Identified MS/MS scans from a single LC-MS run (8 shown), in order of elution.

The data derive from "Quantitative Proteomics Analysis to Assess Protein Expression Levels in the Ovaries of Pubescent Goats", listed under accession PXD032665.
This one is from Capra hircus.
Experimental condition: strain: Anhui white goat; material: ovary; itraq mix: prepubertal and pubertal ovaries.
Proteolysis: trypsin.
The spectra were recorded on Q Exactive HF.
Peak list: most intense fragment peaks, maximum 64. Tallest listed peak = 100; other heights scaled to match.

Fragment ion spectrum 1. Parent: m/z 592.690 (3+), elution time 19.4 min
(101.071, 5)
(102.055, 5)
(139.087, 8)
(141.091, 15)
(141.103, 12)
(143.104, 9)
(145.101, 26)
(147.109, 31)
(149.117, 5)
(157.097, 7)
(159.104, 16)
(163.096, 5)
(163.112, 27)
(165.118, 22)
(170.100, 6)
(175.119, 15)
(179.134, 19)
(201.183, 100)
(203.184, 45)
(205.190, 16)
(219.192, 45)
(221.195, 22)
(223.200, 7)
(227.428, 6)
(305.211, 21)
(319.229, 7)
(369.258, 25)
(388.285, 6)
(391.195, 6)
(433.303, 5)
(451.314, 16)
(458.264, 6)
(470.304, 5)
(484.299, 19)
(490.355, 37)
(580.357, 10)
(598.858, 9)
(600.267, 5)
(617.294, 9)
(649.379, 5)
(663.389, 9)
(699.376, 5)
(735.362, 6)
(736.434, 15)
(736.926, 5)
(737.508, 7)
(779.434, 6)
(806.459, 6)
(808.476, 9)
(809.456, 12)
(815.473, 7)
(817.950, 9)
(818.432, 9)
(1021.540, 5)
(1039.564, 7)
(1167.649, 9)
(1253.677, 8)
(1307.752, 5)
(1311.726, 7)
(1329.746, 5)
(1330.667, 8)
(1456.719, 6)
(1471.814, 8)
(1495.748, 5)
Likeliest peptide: [iTRAQ8plex]-K[iTRAQ8plex]TETQEK[iTRAQ8plex]
Confidence: 0.90
Also possible: -
Molecular formula: C56[13C]21H134N19[15N]3O24; Monoisotopic mass: 1775.0557 Da; Order not shown by the fragments: T2-E3, T4-Q5
Explained peaks: 369.258 b(1)(2+); 305.211 whole tag; 484.299 b(3)(2+); 451.314 y(1); 809.456 y(4); 580.357 y(2); 663.389 b(6)(2+); 598.858 b(5)(2+); 1039.564 y(6); 737.508 b(1); 101.071 Q immonium; 102.055 E immonium; 433.303 y(1)-18; 1021.540 y(6)-18; 1307.752 b(6)-18

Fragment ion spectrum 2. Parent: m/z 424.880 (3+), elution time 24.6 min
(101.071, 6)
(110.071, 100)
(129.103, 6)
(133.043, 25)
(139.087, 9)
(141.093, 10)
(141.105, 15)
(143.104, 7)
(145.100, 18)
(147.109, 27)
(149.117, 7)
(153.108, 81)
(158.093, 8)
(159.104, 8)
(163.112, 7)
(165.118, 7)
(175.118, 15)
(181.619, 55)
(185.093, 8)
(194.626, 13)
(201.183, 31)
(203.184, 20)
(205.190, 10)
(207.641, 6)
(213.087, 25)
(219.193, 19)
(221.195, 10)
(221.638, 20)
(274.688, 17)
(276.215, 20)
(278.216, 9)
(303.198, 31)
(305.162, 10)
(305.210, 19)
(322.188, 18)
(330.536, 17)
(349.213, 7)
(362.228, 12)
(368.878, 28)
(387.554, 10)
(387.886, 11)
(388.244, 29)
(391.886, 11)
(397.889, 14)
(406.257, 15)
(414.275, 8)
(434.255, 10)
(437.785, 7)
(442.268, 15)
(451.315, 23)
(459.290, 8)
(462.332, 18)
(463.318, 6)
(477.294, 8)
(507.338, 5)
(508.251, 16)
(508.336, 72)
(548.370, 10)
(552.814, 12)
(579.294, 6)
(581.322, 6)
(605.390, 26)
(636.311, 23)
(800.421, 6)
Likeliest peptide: [iTRAQ8plex]-TAC[Carbamidomethyl]GAGEFR
Confidence: 0.90
Also possible: -
Molecular formula: C46[13C]7H85N16[15N]O17S; Monoisotopic mass: 1271.6235 Da; Order not shown by the fragments: G6-E7
Explained peaks: 133.043 C(cam) immonium; 636.311 y(6); 305.210 whole tag; 322.188 y(2); 508.251 y(4); 175.118 y(1); 406.257 b(1); 305.162 y(2)-17; 459.290 b(2)-18; 477.294 b(2); 158.093 y(1)-17; 579.294 y(5)

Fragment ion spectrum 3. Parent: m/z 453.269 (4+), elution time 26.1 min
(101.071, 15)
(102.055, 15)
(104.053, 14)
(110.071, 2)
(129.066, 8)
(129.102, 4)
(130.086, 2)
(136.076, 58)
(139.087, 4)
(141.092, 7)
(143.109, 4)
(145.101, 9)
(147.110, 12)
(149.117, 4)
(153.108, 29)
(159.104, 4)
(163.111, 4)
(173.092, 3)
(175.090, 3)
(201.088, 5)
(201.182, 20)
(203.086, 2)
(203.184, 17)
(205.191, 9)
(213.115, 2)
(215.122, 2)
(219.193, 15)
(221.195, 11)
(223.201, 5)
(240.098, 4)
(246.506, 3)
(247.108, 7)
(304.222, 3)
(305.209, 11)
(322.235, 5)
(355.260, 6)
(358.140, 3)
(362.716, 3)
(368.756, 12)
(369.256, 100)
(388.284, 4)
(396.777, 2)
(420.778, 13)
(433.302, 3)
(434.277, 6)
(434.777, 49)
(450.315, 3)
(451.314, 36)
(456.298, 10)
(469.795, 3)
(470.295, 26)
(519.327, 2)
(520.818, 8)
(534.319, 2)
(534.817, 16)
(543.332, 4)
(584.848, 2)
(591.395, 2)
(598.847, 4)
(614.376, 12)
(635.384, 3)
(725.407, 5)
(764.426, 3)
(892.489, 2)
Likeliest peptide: [iTRAQ8plex]-K[iTRAQ8plex]MAEQYK[iTRAQ8plex]
Confidence: 0.99
Also possible: -
Molecular formula: C60[13C]21H136N19[15N]3O21S; Monoisotopic mass: 1809.0587 Da; Order not shown by the fragments: none
Explained peaks: 369.256 b(1)(2+); 136.076 Y immonium; 434.777 b(2)(2+); 451.314 y(1); 470.295 b(3)(2+); 534.817 b(4)(2+); 102.055 E immonium; 101.071 Q immonium; 104.053 M immonium; 614.376 y(2); 305.209 whole tag; 725.407 y(3)-17; 201.088 internal AE; 598.847 b(5)(2+); 173.092 internal AE-28; 433.302 y(1)-18

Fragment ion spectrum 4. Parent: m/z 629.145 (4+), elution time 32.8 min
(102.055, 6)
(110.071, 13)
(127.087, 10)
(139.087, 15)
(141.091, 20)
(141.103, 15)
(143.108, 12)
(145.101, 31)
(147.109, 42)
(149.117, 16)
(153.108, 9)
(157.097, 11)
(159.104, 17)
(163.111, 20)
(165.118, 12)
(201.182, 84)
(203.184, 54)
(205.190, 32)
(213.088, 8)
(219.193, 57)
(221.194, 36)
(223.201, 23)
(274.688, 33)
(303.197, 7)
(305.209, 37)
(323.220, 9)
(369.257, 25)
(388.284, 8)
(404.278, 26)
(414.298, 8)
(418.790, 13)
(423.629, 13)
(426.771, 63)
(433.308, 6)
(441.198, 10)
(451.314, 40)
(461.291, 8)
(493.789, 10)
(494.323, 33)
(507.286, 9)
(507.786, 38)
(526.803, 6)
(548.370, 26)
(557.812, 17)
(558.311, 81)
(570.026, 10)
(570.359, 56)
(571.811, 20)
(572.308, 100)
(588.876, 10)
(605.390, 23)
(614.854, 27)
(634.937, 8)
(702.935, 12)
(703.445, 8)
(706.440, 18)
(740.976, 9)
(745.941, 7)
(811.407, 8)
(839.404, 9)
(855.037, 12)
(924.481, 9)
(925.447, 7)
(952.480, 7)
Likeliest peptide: [iTRAQ8plex]-VK[iTRAQ8plex]K[iTRAQ8plex]PDLDVTGPK[iTRAQ8plex]
Confidence: 0.99
Also possible: -
Molecular formula: C86[13C]28H197N27[15N]4O30; Monoisotopic mass: 2512.5663 Da; Order not shown by the fragments: P4-D5, L6-D7
Explained peaks: 570.359 b(7)(3+); 451.314 y(1); 305.209 whole tag; 274.688 y(2)(2+); 494.323 b(5)(3+); 404.278 b(1); 548.370 y(2); 605.390 y(3); 706.440 y(4); 418.790 b(2)(2+); 423.629 b(3)(3+); 855.037 b(7)(2+); 441.198 internal PDLD; 740.976 b(5)(2+); 634.937 b(3)(2+); 303.197 y(3)(2+); 433.308 y(1)-18

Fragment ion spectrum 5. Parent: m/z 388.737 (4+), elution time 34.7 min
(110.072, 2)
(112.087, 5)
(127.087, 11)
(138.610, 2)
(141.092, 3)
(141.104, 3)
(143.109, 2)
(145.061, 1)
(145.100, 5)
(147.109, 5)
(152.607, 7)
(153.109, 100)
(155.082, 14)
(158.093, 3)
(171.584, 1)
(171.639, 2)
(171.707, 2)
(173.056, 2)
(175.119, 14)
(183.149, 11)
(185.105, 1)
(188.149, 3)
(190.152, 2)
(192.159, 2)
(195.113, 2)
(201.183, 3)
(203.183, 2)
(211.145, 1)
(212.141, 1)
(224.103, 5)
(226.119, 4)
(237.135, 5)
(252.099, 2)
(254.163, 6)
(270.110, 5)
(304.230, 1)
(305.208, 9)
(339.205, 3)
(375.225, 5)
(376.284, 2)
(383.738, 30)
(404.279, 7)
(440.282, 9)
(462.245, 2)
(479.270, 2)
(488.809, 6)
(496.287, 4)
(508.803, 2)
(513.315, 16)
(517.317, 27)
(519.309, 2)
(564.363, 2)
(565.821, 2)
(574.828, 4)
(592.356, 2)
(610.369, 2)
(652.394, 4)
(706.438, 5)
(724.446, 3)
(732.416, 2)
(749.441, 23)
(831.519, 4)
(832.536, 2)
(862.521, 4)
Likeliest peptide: [iTRAQ8plex]-VDGPLPRPQLR
Confidence: 0.99
Also possible: -
Molecular formula: C62[13C]7H118N21[15N]O18; Monoisotopic mass: 1550.9200 Da; Order not shown by the fragments: P6-R7, P8-L10
Explained peaks: 383.738 y(6)(2+); 517.317 y(9)(2+); 749.441 y(6)-17; 513.315 y(4); 175.119 y(1); 440.282 y(7)(2+); 404.279 b(1); 488.809 y(8)(2+); 112.087 R-17 immonium; 375.225 y(6)-17(2+); 270.110 internal DGP; 574.828 y(10)(2+); 496.287 y(4)-17; 862.521 y(7)-17; 652.394 y(5)-17; 158.093 y(1)-17; 339.205 internal PQL; 508.803 y(9)-17(2+); 592.356 internal PRPQL; 479.270 internal PRPQ; 565.821 y(10)-18(2+); 519.309 b(2); 376.284 a(1)

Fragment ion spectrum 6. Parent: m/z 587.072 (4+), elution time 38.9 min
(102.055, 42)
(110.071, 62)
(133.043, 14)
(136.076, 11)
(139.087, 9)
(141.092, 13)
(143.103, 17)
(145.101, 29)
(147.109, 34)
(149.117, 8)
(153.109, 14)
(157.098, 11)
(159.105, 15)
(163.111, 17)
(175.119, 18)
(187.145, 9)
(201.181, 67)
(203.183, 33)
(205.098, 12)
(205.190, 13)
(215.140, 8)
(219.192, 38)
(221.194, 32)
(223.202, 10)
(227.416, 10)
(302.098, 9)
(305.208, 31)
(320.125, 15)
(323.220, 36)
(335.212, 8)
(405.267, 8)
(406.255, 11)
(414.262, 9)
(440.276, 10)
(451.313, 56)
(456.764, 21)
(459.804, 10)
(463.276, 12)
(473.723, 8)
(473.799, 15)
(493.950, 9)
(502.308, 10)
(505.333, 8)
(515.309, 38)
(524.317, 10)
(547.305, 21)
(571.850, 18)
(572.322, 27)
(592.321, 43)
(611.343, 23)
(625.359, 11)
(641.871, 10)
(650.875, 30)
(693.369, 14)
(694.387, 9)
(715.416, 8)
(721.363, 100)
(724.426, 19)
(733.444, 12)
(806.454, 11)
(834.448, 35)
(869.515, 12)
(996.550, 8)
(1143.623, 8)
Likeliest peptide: [iTRAQ8plex]-TGEEIFGTIGM[Oxidation]RPNAK[iTRAQ8plex]
Confidence: 0.99
Also possible: -
Molecular formula: C88[13C]14H169N27[15N]2O31S; Monoisotopic mass: 2344.2670 Da; Order not shown by the fragments: F6-I9, G10-R12, P13-A15
Explained peaks: 721.363 b(4); 451.313 y(1); 592.321 b(3); 102.055 E immonium; 834.448 b(5); 305.208 whole tag; 547.305 y(7)(2+); 693.369 a(4); 463.276 b(2); 733.444 y(4); 406.255 b(1); 806.454 a(5); 505.333 y(2)-17

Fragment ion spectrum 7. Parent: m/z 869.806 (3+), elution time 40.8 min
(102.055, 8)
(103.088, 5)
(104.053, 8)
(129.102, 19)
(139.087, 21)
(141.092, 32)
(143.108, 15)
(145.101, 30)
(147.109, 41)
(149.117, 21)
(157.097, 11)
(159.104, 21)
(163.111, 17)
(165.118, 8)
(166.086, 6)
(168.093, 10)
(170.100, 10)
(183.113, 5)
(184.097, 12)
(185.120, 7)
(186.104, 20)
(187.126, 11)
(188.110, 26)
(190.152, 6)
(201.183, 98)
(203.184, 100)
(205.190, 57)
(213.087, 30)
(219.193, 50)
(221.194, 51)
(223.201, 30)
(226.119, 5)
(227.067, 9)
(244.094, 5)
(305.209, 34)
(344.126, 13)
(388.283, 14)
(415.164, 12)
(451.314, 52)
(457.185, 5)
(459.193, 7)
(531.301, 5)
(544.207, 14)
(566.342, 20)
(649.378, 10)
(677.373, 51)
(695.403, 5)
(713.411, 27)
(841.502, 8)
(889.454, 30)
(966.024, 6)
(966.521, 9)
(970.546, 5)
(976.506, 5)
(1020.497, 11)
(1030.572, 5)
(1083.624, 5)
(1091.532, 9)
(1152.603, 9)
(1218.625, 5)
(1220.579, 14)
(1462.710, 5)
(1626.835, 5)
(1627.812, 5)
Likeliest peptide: [Acetyl]-SDK[iTRAQ8plex]PDMAEIEK[iTRAQ8plex]FDK[iTRAQ8plex]
Confidence: 0.99
Also possible: -
Molecular formula: C94[13C]21H187N26[15N]3O36S; Monoisotopic mass: 2606.4030 Da; Order not shown by the fragments: S1-K3, P4-D5, I9-E10
Explained peaks: 451.314 y(1); 677.373 b(3); 889.454 b(5); 713.411 y(3); 566.342 y(2); 1220.579 b(8); 544.207 internal PDMAE; 344.126 internal PDM; 415.164 internal PDMA; 1020.497 b(6); 649.378 a(3); 1091.532 b(7); 966.521 y(11)(2+) iso1; 227.067 b(2)-18; 102.055 a(1); 104.053 M immonium; 966.024 y(11)(2+); 1462.710 b(10); 695.403 y(3)-18

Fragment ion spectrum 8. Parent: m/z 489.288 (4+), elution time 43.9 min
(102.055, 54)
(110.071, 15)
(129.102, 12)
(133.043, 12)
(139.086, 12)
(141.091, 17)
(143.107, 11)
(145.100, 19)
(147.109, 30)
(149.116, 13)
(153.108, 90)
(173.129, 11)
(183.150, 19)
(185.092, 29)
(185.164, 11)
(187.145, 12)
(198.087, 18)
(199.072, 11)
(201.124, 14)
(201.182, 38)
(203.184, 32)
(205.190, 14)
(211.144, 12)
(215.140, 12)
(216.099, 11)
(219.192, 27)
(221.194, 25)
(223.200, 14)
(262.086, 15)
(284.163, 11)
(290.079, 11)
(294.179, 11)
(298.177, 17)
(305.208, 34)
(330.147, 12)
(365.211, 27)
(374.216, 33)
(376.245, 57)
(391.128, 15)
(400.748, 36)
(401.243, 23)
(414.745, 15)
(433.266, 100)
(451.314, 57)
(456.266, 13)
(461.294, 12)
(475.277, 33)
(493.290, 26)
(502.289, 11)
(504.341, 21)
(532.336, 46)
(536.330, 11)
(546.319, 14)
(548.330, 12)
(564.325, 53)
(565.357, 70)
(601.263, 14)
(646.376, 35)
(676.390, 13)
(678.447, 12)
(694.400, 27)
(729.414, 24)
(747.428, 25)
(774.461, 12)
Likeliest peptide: [iTRAQ8plex]-AGVNTVTTLVENK[iTRAQ8plex]
Confidence: 0.99
Also possible: -
Molecular formula: C71[13C]14H148N22[15N]2O27; Monoisotopic mass: 1953.1356 Da; Order not shown by the fragments: V6-V10
Explained peaks: 433.266 b(2); 565.357 y(2); 451.314 y(1); 376.245 b(1); 102.055 E immonium; 532.336 b(3); 646.376 b(4); 305.208 whole tag; 694.400 y(3); 747.428 b(5); 729.414 b(5)-18; 504.341 a(3); 546.319 y(7)-17(2+); 676.390 y(3)-18; 548.330 y(2)-17